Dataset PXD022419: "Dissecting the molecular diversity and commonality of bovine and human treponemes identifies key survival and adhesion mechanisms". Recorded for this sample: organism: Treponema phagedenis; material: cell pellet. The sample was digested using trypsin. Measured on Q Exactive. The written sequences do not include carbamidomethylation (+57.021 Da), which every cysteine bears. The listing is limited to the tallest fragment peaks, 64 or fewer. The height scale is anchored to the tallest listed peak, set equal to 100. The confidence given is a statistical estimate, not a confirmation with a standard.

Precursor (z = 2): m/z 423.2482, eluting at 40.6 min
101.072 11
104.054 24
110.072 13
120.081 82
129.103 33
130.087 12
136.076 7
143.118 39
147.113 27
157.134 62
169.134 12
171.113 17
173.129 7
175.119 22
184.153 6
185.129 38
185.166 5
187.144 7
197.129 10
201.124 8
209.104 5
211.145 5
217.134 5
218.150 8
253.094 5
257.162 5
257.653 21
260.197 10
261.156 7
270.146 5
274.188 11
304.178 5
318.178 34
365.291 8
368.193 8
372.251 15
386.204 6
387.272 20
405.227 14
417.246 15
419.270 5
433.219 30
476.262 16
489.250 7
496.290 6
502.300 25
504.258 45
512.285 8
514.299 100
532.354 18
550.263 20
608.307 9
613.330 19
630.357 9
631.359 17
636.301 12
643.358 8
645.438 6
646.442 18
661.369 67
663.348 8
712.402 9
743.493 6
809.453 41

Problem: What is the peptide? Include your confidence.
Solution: ALFPVGNK - 99%

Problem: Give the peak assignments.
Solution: 120.081 F immonium; 129.103 y1-H2O; 130.087 y1-NH3; 147.113 y1; 157.134 a2; 185.129 b2; 257.653 y5++; 261.156 y2; 318.178 y3; 368.193 internal PVGN; 417.246 y4; 514.299 y5; 661.369 y6

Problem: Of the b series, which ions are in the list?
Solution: b2.